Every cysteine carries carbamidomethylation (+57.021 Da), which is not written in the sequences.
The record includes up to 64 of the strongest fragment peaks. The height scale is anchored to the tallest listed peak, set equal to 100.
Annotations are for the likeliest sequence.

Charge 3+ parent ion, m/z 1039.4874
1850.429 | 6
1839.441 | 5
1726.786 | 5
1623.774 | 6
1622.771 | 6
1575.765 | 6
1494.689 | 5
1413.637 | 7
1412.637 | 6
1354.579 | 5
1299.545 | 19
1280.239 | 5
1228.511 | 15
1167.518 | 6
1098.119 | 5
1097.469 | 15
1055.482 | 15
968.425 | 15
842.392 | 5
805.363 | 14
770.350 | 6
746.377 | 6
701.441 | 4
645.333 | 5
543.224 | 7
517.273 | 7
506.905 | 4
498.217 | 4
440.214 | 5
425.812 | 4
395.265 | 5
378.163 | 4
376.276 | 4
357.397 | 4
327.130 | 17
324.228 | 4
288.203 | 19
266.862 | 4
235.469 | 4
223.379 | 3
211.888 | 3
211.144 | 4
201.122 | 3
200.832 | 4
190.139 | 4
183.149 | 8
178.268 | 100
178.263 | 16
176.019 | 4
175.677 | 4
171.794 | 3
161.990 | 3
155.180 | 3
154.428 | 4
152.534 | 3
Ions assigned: 288.203 -> y_2, 324.228 -> internal LPL, 327.130 -> internal PND, 395.265 -> internal PLLA, 440.214 -> internal PNDL, 498.217 -> b_5, 517.273 -> y_5, 543.224 -> internal PEGMQ, 645.333 -> y_6, 805.363 -> y_7, 968.425 -> y_8, 1055.482 -> b_10, 1097.469 -> y_9, 1228.511 -> y_10, 1299.545 -> y_11, 1412.637 -> y_12, 1413.637 -> y_12 isotope, 1494.689 -> b_14, 1622.771 -> y_14, 1623.774 -> y_14 isotope
First choice: DVPEGMQNLAPNDLPLLAMEYCQGGDLR
Reliability: 0.90
Mods: only the fixed ones
Elemental formula: C132H210N36O45S3
Share of listed intensity explained: 43%
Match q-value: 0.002
Residues whose order the peaks leave open: D1-G5, M6-A10, P11-L14, P15-L16, G24-D26, L27-R28

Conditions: organism=Homo sapiens. Sample details: material: recombinant IKKbeta with IkBalpha peptide. Proteins were subjected to digestion with trypsin. Data were collected on Orbitrap Fusion Lumos.